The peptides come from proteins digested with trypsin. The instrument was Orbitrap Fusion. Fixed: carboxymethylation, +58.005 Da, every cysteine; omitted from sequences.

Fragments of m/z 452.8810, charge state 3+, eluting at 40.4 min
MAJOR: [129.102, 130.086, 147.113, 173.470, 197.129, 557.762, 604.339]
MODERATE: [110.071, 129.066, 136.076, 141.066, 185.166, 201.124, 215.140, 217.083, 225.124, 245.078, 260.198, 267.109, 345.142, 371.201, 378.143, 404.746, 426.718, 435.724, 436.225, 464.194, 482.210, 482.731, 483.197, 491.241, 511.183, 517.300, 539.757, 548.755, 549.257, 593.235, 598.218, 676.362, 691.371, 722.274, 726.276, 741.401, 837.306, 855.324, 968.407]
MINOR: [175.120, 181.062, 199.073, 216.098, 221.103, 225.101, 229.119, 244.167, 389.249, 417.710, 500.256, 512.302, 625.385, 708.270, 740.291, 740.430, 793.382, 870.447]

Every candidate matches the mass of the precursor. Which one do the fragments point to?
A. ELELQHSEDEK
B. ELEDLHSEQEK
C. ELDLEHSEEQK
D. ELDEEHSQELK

D, peptide ELDEEHSQELK. Matched ions (b and y): 2 for A, 4 for B, 2 for C and 10 for D.

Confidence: very high, 99%
Labelled peaks: 110.071 is imm(H), 129.102 is y1-H2O, 130.086 is y1-NH3, 147.113 is y1, 215.140 is a2, 225.124 is b2-H2O, 260.198 is y2, 345.142 is internal-SQE, 371.201 is y6++, 389.249 is y3, 426.718 is y7-H2O++, 435.724 is y7++, 436.225 is y7++ M+1, 491.241 is y8-H2O++, 500.256 is y8++, 511.183 is internal-DEEH, 517.300 is y4, 548.755 is y9-H2O++, 549.257 is y9-NH3++, 557.762 is y9++, 604.339 is y5, 741.401 is y6, 870.447 is y7, 968.407 is b8